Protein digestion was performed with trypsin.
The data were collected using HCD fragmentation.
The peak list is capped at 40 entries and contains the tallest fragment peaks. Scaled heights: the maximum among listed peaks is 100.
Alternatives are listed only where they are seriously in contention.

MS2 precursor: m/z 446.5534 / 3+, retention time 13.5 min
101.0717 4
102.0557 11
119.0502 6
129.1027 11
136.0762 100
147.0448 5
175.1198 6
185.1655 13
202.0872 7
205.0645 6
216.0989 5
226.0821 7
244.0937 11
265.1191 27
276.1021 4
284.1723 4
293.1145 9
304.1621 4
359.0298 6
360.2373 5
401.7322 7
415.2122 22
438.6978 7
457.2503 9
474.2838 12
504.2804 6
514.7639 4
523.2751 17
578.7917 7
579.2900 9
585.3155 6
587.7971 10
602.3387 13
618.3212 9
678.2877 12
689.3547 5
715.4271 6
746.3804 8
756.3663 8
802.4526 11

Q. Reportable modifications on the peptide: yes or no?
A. No modification to report.

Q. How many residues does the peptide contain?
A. The peptide has 11 residues.

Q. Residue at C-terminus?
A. Lysine, written K.

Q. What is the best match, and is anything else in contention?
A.
1) YENESLQNGRK (99%)

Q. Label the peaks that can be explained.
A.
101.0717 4 imm. Q
102.0557 11 imm. E
119.0502 6 unknown
129.1027 11 y_1-H2O
136.0762 100 imm. Y
147.0448 5 unknown
175.1198 6 unknown
185.1655 13 unknown
202.0872 7 unknown
205.0645 6 unknown
216.0989 5 int. EN-CO
226.0821 7 int. EN-H2O
244.0937 11 int. EN
265.1191 27 a_2
276.1021 4 unknown
284.1723 4 unknown
293.1145 9 b_2
304.1621 4 unknown
359.0298 6 unknown
360.2373 5 y_3
401.7322 7 y_7++
415.2122 22 unknown
438.6978 7 unknown
457.2503 9 y_4-NH3
474.2838 12 y_4
504.2804 6 unknown
514.7639 4 y_9-NH3++
523.2751 17 y_9++
578.7917 7 y_10-H2O++
579.2900 9 y_10-H2O++ isotope
585.3155 6 y_5-NH3
587.7971 10 y_10++
602.3387 13 y_5
618.3212 9 unknown
678.2877 12 unknown
689.3547 5 unknown
715.4271 6 y_6
746.3804 8 unknown
756.3663 8 unknown
802.4526 11 y_7

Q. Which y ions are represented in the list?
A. y3, y4, y5, y6, y7, y9 and y10.

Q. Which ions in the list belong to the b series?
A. b2.

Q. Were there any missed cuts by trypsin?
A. 1 missed: after R10.

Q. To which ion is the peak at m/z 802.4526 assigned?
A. m/z 802.4526 corresponds to y_7, i.e. the last 7 residues (SLQNGRK), charge 1+.